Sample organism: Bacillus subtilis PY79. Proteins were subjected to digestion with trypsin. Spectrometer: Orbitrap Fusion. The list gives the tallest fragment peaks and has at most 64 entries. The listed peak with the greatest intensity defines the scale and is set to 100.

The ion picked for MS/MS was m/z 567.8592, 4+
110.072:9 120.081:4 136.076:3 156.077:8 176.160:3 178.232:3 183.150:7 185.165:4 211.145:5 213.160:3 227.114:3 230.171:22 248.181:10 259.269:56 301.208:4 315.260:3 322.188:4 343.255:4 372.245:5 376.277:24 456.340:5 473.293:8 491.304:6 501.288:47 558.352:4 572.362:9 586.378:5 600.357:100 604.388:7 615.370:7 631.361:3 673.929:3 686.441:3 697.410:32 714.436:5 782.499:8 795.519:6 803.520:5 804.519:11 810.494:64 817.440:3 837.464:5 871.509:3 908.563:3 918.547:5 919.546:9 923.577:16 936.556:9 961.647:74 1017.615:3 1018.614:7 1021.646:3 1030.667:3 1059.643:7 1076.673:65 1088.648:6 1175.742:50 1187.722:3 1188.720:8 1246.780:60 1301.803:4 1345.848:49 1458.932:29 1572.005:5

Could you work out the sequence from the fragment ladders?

Precursor m/z = 567.8592, charge = 4+, neutral mass = 2267.408 Da.

y ladder, read from the C-terminal end, beginning with water plus a proton (19.018):
y1 376.277: +357.259 = K(+229.16)
y2 491.304: +115.027 = D
y3 604.388: +113.084 = L/I
y4 961.647: +357.259 = K(+229.16)
y5 1076.673: +115.026 = possibly D
y6 1175.742: +99.069 = V
y7 1246.780: +71.038 = A
y8 1345.848: +99.068 = V
y9 1458.932: +113.084 = L/I
y10 1572.005: +113.073 = L/I
Whole peptide (MH+) minus the last y ion: 696.41 = an unresolved gap

b series, N-terminal residue first, counted from a proton (1.007):
b1 301.208: +300.201 = A with the terminal +229.16
b2 372.245: +71.037 = A
b3 501.288: +129.043 = E
b4 600.357: +99.069 = V
b5 697.410: +97.053 = P
b6 810.494: +113.084 = L/I
b7 923.577: +113.083 = L/I

Result: [TMT6plex]-AAEVPLLVAV(115.026 Da)K[TMT6plex]LDK[TMT6plex], incomplete where a mass is shown. Each L may be isoleucine.

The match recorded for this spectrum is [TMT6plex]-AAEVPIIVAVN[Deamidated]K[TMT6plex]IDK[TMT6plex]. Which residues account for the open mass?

N[Deamidated] weighs 115.027, for the gap of 115.026.
Its calculated mass is 2267.407 Da, and the precursor gives 2267.408.

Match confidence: almost certain
Peak labels:
- y1, 376.277
- y2, 491.304
- y3, 604.388
- y4, 961.647
- y5, 1076.673
- y6, 1175.742
- y7, 1246.780
- y8, 1345.848
- y9, 1458.932
- y10, 1572.005
- b1, 301.208
- b2, 372.245
- b3, 501.288
- b4, 600.357
- b5, 697.410
- b6, 810.494
- b7, 923.577
- y3-H2O, 586.378
- y5-NH3, 1059.643
- a3, 473.293
- a4, 572.362
- a6, 782.499
- internal PI-CO, 183.150
- internal IV-CO, 185.165
- internal PI, 211.145
- internal IV, 213.160
- tag ion, 230.171